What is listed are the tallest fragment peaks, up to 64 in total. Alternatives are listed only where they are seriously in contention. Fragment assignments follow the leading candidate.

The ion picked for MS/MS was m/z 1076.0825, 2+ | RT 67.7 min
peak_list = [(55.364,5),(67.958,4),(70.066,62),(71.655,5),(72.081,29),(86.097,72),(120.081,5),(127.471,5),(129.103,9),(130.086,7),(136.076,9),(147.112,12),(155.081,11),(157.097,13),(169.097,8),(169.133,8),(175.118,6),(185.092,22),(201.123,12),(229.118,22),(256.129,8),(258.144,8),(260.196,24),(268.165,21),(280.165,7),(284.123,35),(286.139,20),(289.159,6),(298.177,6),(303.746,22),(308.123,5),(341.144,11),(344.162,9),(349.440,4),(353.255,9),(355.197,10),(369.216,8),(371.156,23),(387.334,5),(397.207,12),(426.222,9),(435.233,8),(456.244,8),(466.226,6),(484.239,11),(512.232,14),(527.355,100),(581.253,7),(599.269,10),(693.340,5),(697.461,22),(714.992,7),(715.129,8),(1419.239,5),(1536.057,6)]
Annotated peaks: y1 at 147.112; y2 at 260.196; y5 at 527.355; y7 at 697.461; b2 at 229.118; b5 at 484.239; b6 at 599.269; y1-H2O at 129.103; y1-NH3 at 130.086; b5-H2O at 466.226; b6-H2O at 581.253; a2 at 201.123; a5 at 456.244; PG internal at 155.081; VG internal at 157.097; PA internal at 169.097; SP internal at 185.092; SPA internal at 256.129; GLP internal at 268.165; PAD internal at 284.123; EVG internal at 286.139; SPAD internal at 371.156; PADL internal at 397.207; PADLD internal at 512.232; Imm-P at 70.066; Imm-V at 72.081; Imm-L/I at 86.097
Assignment: VESPADLDQAVTEVGLPGILK (0.90)
Theoretical neutral mass: 2150.1471 Da | Intensity explained: 75% | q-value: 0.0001 | From protein: N5-carboxyaminoimidazole ribonucleotide synthase (purK, A0A3F3H3B2) | Location: 130-150 | Precursor neutral mass: 2150.150 Da | Order taken from the database: V1-E2, S3-A5, L7-V14, G15-L16, P17-I19

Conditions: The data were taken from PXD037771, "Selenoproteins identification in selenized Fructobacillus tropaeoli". Sample from Fructobacillus tropaeoli. Conditions of this sample: strain: CRL 2034; material: cell-free extract; medium: MRSf; time: 24 h growth; extract: size-exclusion chromatography selenium peak fraction, trypsin digest. Protease: trypsin. Acquisition details: instrument Q Exactive HF, fragmentation HCD.